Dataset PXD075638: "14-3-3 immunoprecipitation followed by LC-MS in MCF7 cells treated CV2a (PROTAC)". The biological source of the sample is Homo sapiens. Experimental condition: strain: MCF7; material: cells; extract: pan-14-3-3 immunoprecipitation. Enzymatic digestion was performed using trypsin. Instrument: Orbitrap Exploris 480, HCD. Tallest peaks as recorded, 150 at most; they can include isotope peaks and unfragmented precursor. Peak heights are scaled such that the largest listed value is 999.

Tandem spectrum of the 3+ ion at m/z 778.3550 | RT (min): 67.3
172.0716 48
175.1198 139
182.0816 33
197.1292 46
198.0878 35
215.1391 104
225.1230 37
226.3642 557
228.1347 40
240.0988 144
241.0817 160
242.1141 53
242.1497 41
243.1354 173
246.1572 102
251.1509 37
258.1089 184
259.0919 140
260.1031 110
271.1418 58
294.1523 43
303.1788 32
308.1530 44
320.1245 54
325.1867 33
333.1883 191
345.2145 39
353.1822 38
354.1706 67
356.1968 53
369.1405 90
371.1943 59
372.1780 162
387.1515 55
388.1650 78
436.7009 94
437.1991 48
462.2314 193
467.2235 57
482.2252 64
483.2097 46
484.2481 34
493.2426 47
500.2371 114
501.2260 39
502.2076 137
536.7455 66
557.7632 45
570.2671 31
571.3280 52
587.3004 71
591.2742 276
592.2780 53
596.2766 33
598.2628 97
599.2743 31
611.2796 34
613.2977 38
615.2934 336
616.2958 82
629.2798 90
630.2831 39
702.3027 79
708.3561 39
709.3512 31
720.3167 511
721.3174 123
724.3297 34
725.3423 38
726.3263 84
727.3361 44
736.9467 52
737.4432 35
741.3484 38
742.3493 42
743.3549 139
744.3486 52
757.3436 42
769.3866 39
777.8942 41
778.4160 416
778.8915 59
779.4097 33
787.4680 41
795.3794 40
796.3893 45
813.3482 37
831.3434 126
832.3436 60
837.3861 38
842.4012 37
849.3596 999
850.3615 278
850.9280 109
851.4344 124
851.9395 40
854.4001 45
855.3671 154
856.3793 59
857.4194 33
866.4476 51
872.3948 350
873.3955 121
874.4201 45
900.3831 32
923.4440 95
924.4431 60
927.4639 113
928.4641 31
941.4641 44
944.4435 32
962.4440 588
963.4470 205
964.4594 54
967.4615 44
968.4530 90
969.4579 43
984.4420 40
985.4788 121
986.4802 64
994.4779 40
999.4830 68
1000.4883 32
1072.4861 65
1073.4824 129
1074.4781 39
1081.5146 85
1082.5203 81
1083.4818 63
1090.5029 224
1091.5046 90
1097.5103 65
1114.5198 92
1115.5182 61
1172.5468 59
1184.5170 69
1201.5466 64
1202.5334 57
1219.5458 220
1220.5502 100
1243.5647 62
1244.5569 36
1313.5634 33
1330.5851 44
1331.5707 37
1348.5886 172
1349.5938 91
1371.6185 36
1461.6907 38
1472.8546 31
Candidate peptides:
1) MQQNIQELEEQLEEEESAR (near certain)
Elemental formula: C94H153N27O40S | Precursor error: -2.4 ppm | Bond coverage: 16 of 18 | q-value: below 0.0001 | Source protein: Myosin-9 (MYH9, P35579) | Protein positions: 941-959 | Observed mass: 2332.043 Da | Order not fixed by the main ion series: M1-Q3
Peak assignments: 175.12 (y1); 215.14 (internal-EL-CO); 225.12 (internal-EL-H2O); 228.13 (internal-NI); 240.10 (internal-QE-H2O); 241.08 (internal-EE-H2O); 242.15 (internal-IQ); 243.14 (internal-EL); 246.16 (y2); 258.11 (internal-QE); 259.09 (internal-EE); 333.19 (y3); 353.18 (internal-IQE-H2O); 369.14 (internal-EEQ-H2O); 371.19 (internal-IQE); 372.18 (internal-ELE); 387.15 (internal-EEQ); 388.17 (b3); 462.23 (y4); 500.24 (internal-QELE); 502.21 (b4); 536.75 (y9-H2O 2+); 587.30 (a5); 591.27 (y5); 592.28 (y5 13C); 598.26 (b5-NH3); 615.29 (b5); 616.30 (b5 13C); 702.30 (y6-H2O); 720.32 (y6); 721.32 (y6 13C); 725.34 (b6-H2O); 726.33 (b6-NH3); 727.34 (b6-NH3 13C); 743.35 (b6); 831.34 (y7-H2O); 832.34 (y7-H2O 13C); 849.36 (y7); 850.36 (y7 13C); 855.37 (b7-NH3); 872.39 (b7); 873.40 (b7 13C); 962.44 (y8); 963.45 (y8 13C); 967.46 (b8-H2O); 968.45 (b8-NH3); 969.46 (b8-NH3 13C); 985.48 (b8); 986.48 (b8 13C); 1072.49 (y9-H2O); 1073.48 (y9-NH3); 1074.48 (y9-NH3 13C); 1090.50 (y9); 1091.50 (y9 13C); 1114.52 (b9); 1115.52 (b9 13C); 1219.55 (y10); 1220.55 (y10 13C); 1243.56 (b10); 1330.59 (y11-H2O); 1331.57 (y11-NH3); 1348.59 (y11); 1349.59 (y11 13C); 1371.62 (b11)